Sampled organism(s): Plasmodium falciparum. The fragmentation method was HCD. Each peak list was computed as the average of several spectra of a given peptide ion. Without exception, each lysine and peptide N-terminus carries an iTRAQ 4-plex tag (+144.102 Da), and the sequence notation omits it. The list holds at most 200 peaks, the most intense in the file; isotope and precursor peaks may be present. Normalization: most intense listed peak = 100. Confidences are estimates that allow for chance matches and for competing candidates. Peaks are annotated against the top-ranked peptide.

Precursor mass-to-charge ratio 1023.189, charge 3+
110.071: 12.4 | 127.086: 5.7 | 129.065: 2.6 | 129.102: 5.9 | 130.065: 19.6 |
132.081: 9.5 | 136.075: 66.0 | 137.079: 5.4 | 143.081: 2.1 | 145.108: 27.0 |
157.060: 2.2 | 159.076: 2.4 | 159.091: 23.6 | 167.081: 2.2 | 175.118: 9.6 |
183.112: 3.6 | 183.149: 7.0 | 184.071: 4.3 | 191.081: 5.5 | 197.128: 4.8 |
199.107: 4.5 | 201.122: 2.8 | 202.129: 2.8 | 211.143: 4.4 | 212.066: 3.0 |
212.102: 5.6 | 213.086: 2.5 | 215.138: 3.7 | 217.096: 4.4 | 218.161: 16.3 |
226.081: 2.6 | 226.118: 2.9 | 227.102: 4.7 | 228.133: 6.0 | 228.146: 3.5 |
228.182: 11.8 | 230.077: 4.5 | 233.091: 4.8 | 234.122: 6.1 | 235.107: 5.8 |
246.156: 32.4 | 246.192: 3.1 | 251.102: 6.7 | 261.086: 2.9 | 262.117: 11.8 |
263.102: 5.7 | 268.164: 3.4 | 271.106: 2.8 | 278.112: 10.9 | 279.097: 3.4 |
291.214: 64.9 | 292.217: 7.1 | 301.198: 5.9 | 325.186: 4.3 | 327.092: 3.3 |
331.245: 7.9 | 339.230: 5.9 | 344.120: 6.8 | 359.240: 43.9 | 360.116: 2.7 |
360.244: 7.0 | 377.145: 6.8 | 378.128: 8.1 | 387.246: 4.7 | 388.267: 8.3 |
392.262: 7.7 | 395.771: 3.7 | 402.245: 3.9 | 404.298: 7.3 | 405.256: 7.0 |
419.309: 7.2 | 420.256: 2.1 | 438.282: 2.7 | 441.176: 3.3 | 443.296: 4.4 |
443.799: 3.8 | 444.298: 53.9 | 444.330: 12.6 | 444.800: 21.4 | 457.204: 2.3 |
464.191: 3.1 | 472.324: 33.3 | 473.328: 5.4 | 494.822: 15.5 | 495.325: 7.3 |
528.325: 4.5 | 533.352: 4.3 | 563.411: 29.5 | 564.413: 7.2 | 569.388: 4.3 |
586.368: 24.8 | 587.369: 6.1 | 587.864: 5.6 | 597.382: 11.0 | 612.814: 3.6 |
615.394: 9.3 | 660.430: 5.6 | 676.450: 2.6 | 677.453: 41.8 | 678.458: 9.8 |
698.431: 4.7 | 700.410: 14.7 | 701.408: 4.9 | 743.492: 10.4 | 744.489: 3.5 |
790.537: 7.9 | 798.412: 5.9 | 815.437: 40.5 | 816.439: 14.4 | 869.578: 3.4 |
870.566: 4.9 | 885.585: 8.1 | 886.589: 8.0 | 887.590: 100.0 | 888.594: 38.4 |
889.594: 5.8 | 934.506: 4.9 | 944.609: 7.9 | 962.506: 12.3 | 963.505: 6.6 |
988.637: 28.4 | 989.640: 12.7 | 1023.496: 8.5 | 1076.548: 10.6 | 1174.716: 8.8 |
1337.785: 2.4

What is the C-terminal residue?
It is lysine (K).

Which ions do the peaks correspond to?
136.08 is immonium Y, 137.08 is immonium Y+i, 145.11 is whole tag, 159.09 is immonium W, 183.15 is internal PI-CO, 199.11 is internal TP, 211.14 is internal PI, 218.16 is a(1), 228.13 is internal IN, 230.08 is internal ND, 234.12 is internal FN-CO, 235.11 is internal DF-CO, 246.16 is b(1), 251.10 is internal DY-CO, 262.12 is internal FN, 263.10 is internal DF, 278.11 is internal YN, 279.10 is internal DY, 291.21 is y(1), 292.22 is y(1)+i, 325.19 is internal PIN, 331.25 is a(2), 339.23 is y(3)(2+), 344.12 is internal NND, 359.24 is b(2), 360.24 is b(2)+i, 377.15 is internal NDF, 378.13 is internal FDD, 387.25 is internal NK, 395.77 is y(4)(2+), 441.18 is internal YNY, 444.30 is y(5)(2+), 444.33 is a(3), 444.80 is y(5)(2+)+i, 457.20 is internal INND, 464.19 is internal NYW, 472.32 is b(3), 473.33 is b(3)+i, 494.82 is y(6)(2+), 495.33 is y(6)(2+)+i, 563.41 is y(2), 564.41 is y(2)+i, 586.37 is b(4), 587.37 is b(4)+i, 587.86 is y(7)(2+), 597.38 is internal PINK, 660.43 is y(3)-NH3, 677.45 is y(3), 678.46 is y(3)+i, 700.41 is b(5), 701.41 is b(5)+i, 790.54 is y(4), 798.41 is b(6)-NH3, 815.44 is b(6), 816.44 is b(6)+i, 870.57 is y(5)-NH3, 887.59 is y(5), 888.59 is y(5)+i, 889.59 is y(5)+2i, 934.51 is a(7), 962.51 is b(7), 963.51 is b(7)+i, 988.64 is y(6), 989.64 is y(6)+i, 1076.55 is b(8), 1174.72 is y(7), 1337.79 is y(8)

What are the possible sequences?
#1 TIINNDFNFDDYNYWTPINKK [0.99]

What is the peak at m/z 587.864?
At m/z 587.864: y(7)(2+), corresponding to the last 7 residues (WTPINKK), charge 2+.